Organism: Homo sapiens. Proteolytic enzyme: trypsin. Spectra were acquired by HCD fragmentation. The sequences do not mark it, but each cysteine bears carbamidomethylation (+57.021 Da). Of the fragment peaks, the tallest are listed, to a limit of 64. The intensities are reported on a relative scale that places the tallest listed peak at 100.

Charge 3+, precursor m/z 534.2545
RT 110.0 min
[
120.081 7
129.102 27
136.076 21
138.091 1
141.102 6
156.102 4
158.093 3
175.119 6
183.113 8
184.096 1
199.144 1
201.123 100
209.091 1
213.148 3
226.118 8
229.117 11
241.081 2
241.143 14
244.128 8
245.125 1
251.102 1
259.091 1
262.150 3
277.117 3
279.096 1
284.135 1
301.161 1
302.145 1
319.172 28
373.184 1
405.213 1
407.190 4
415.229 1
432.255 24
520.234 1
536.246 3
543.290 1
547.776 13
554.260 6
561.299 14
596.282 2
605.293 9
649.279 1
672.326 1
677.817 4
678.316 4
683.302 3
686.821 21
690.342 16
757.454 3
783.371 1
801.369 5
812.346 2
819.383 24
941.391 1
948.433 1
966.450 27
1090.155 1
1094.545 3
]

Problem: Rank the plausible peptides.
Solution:
* DLYDKFEEELGSR 99%

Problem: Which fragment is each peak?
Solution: 120.081 immonium F | 136.076 immonium Y | 158.093 y1-NH3 | 175.119 y1 | 201.123 a2 | 229.117 b2 | 241.081 internal EE-H2O | 244.128 internal DK | 245.125 y2-NH3 | 251.102 internal YD-CO | 259.091 internal EE | 262.150 y2 | 277.117 internal FE | 279.096 internal YD | 301.161 y3-H2O | 302.145 y3-NH3 | 319.172 y3 | 405.213 internal KFE | 407.190 internal YDK | 415.229 y4-NH3 | 432.255 y4 | 543.290 y5-H2O | 547.776 y9 2+ | 554.260 internal YDKF | 561.299 y5 | 596.282 y10-H2O 2+ | 605.293 y10 2+ | 672.326 y6-H2O | 677.817 y11-H2O 2+ | 678.316 y11-H2O 2+ M+1 | 686.821 y11 2+ | 690.342 y6 | 801.369 y7-H2O | 819.383 y7 | 948.433 y8-H2O | 966.450 y8 | 1094.545 y9